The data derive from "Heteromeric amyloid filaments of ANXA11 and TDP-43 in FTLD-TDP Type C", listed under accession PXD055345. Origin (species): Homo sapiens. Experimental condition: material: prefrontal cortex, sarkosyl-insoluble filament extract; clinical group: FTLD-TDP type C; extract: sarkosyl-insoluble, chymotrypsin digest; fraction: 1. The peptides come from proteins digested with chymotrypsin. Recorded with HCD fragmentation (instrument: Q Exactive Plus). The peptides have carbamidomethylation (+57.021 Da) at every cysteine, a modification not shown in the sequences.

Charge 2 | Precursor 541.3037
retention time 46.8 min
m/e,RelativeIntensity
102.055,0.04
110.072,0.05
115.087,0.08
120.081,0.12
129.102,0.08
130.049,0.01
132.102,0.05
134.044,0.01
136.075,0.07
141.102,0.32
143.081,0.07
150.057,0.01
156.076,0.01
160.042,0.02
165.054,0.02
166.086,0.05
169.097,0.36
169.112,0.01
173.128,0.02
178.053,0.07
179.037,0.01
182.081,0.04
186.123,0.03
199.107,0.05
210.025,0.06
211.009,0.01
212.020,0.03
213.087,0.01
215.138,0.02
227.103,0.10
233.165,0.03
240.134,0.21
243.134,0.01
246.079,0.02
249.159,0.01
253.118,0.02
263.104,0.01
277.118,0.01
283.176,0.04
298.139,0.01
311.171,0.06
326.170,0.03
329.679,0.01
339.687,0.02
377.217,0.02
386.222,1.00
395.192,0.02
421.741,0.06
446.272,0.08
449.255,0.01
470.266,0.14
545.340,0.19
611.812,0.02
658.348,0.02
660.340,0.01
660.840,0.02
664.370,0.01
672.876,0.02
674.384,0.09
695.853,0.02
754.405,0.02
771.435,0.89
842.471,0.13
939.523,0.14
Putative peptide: AAPAPEVGRTL
How sure: firm, 99%
Alternative assignments: n/a
Mods: none | Error: +0.1 ppm | Explained intensity: 80% | Backbone bonds with an ion: 7 of 10 | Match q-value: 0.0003 | From protein: Isoform 6 of Pleckstrin homology domain-containing family B member 2 (PLEKHB2, Q96CS7-6) | Neutral mass: 1080.593 Da
Fragment assignments: immonium E (102.055), a2+ (115.087), y1+ (132.102), internal AP-CO (141.102), b2+ (143.081), internal AP (169.097), internal PE-CO (199.107), y2-H2O+ (215.138), internal PE (227.103), b3+ (240.134), a4+ (283.176), internal APE (298.139), b4+ (311.171), internal PEV (326.170), y7-H2O++ (377.217), y7++ (386.222), internal PAPE (395.192), y8++ (421.741), y4+ (446.272), y9++ (470.266), y5+ (545.340), y6+ (674.384), y7-NH3+ (754.405), y7+ (771.435), y8+ (842.471), y9+ (939.523)